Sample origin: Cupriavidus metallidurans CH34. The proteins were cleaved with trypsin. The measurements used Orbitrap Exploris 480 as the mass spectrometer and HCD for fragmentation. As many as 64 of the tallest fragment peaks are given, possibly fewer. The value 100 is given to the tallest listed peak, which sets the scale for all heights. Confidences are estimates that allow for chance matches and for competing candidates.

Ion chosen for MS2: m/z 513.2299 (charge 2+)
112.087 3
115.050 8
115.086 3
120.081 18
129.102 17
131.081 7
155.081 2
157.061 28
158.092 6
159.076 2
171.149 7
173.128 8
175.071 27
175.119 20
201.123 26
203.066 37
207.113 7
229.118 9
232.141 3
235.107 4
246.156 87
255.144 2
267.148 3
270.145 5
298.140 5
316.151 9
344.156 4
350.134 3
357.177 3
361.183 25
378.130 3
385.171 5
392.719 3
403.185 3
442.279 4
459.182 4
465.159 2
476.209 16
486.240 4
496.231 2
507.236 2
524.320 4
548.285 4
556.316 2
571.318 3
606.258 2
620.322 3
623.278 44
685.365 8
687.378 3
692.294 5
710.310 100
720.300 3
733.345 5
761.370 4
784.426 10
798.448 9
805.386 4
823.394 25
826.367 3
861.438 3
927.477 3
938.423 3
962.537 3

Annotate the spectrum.
175.119 y1
246.156 y2
361.183 y3
476.209 y4
623.278 y5
710.310 y6
823.394 y7
938.423 y8
203.066 b2
316.151 b3
403.185 b4
158.092 y1-NH3
344.156 y3-NH3
459.182 y4-NH3
692.294 y6-H2O
805.386 y7-H2O
298.140 b3-H2O
385.171 b4-H2O
175.071 a2
173.128 internal-LS-CO
201.123 internal-LS
207.113 internal-SF-CO
235.107 internal-SF
350.134 internal-SFD
378.130 internal-FDD
465.159 internal-SFDD
112.087 imm(R-NH3)
120.081 imm(F)

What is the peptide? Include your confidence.
1. SDLSFDDAR - firm, 99%
Probably co-isolated: VEINEVAPR (2+, m/z 513.78): b2 229.118, y4 442.279, y5 571.318, y6 685.365, y7 798.448